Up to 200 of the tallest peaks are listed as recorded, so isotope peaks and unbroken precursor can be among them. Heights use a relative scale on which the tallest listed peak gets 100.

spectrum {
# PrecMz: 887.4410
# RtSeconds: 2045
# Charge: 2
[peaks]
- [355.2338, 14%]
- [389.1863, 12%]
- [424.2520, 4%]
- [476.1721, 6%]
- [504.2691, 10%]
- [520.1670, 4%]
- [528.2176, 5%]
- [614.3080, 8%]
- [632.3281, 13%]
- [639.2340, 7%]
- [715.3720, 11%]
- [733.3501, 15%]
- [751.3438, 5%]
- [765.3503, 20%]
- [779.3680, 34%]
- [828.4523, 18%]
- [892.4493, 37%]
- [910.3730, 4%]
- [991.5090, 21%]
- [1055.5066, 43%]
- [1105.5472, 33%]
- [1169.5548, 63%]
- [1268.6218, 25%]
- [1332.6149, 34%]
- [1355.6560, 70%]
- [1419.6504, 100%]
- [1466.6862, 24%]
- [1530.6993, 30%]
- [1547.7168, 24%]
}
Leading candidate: ILQSYNYLM[Oxidation]QDEIK
Confidence: 99%
Alternative assignments: none close
Mods: oxidation on M9
Calculated monoisotopic mass: 1772.8655 Da
Error: +1.1 ppm
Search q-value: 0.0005
Protein: Uncharacterized methyltransferase At2g41040, chloroplastic (At2g41040, Q0WPT7)
Location: 312-325
Species: Arabidopsis thaliana
Residues the ladder does not order: D11-K14
Peaks accounted for: b3 (355.2338) | int. LM[Oxidation]Q (389.1863) | b4-H2O (424.2520) | y4 (504.2691) | y5-H2O (614.3080) | y5 (632.3281) | y12-H2O^2 (765.3503) | y6 (779.3680) | y7-CH4SO (828.4523) | y7 (892.4493) | y8-CH4SO (991.5090) | y8 (1055.5066) | y9 (1169.5548) | y10-CH4SO (1268.6218) | y10 (1332.6149) | y11-CH4SO (1355.6560) | y11 (1419.6504) | y12-NH3 (1530.6993) | y12 (1547.7168)

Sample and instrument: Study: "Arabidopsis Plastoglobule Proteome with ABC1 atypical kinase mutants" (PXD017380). Source organism: Arabidopsis thaliana. Sample conditions: strain: Col-0; time: 2.5 weeks growth; medium: soil, 16 hour photoperiod. Proteins were cut into peptides with trypsin. Acquisition instrument: Q Exactive.